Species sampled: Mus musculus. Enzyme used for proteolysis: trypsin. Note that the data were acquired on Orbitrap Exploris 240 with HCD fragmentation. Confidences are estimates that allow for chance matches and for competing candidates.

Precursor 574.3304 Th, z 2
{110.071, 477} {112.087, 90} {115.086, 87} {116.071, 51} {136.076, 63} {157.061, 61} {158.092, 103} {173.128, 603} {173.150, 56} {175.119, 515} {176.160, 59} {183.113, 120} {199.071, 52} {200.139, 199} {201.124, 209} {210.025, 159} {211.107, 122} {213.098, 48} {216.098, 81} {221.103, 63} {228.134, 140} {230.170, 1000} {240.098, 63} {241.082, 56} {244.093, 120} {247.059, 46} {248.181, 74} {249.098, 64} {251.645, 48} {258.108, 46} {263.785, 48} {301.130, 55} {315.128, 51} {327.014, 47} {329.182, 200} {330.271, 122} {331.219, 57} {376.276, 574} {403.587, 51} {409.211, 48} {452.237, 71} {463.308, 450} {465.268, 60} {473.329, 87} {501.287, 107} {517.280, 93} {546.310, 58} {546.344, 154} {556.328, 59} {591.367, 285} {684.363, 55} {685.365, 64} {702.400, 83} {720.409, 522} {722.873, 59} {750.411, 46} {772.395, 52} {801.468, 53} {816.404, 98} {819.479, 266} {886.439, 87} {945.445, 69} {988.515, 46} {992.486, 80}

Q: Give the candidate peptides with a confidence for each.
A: TVQVEQSK[TMT6plex]
How sure: 0.99

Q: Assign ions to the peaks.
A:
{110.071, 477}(?) {112.087, 90}(?) {115.086, 87}(?) {116.071, 51}(?) {136.076, 63}(?) {157.061, 61}(?) {158.092, 103}(?) {173.128, 603}(a2) {173.150, 56}(?) {175.119, 515}(?) {176.160, 59}(?) {183.113, 120}(b2-H2O) {199.071, 52}(?) {200.139, 199}(?) {201.124, 209}(b2) {210.025, 159}(?) {211.107, 122}(?) {213.098, 48}(?) {216.098, 81}(?) {221.103, 63}(?) {228.134, 140}(?) {230.170, 1000}(cleaved tag) {240.098, 63}(?) {241.082, 56}(?) {244.093, 120}(?) {247.059, 46}(?) {248.181, 74}(?) {249.098, 64}(?) {251.645, 48}(?) {258.108, 46}(?) {263.785, 48}(?) {301.130, 55}(?) {315.128, 51}(?) {327.014, 47}(?) {329.182, 200}(b3) {330.271, 122}(?) {331.219, 57}(?) {376.276, 574}(y1) {403.587, 51}(?) {409.211, 48}(?) {452.237, 71}(?) {463.308, 450}(y2) {465.268, 60}(y6-H2O++) {473.329, 87}(?) {501.287, 107}(?) {517.280, 93}(?) {546.310, 58}(?) {546.344, 154}(?) {556.328, 59}(?) {591.367, 285}(y3) {684.363, 55}(?) {685.365, 64}(?) {702.400, 83}(y4-H2O) {720.409, 522}(y4) {722.873, 59}(?) {750.411, 46}(?) {772.395, 52}(?) {801.468, 53}(y5-H2O) {816.404, 98}(?) {819.479, 266}(y5) {886.439, 87}(?) {945.445, 69}(?) {988.515, 46}(?) {992.486, 80}(?)

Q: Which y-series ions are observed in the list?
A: y1, y2, y3, y4 and y5.

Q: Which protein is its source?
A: Septin-7 (Septin7, O55131), residues 89 to 96.